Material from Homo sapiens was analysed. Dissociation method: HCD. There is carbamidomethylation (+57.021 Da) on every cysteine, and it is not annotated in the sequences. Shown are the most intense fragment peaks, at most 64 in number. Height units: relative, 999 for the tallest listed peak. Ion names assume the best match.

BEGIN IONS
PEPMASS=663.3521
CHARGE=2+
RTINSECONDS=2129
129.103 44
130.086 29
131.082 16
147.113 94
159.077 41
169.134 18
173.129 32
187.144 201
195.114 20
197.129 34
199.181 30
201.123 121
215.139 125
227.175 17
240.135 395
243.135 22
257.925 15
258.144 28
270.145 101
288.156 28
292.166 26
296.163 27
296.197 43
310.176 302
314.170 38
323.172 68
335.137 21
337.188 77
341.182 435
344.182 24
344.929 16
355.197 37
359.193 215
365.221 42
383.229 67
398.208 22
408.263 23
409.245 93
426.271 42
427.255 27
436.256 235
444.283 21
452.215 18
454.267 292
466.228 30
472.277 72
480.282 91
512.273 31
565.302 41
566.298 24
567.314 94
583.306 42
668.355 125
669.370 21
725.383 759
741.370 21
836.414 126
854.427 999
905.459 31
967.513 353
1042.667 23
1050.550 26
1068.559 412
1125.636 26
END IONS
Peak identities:
y1 +K 147.113
y2 +Y 310.176
y3 +V 409.245
y4 +A 480.282
y5 +S 567.314
y7 +GT 725.383
y8 +E 854.427
y9 +I 967.513
y10 +T 1068.559
b2 +AS 159.077
b3 +V 258.144
b4 +T 359.193
b5 +I 472.277
y1-H2O 129.103
y1-NH3 130.086
y2-H2O 292.166
y8-H2O 836.414
y10-H2O 1050.550
b3-H2O 240.135
b4-H2O 341.182
b5-H2O 454.267
b6-H2O 583.306
a2 131.082
a5 444.283
internal VT-CO 173.129
internal TI-CO 187.144
internal TI-H2O 197.129
internal VT 201.123
internal TI 215.139
internal IE 243.135
internal SVT-H2O 270.145
internal SVT 288.156
internal TIE 344.182
Likeliest peptide: ASVTIEGTSAVYK - very high, 99%
Formula: C58H96N14O21; Matched intensity: 82%; Bond coverage: 10 of 12; Protein match: Mediator of RNA polymerase II transcription subunit 1 (MED1, Q15648); Location: 255-267; Taxon: Homo sapiens; Precursor neutral mass: 1324.690 Da; Residues the ladder does not order: A1-S2, G7-T8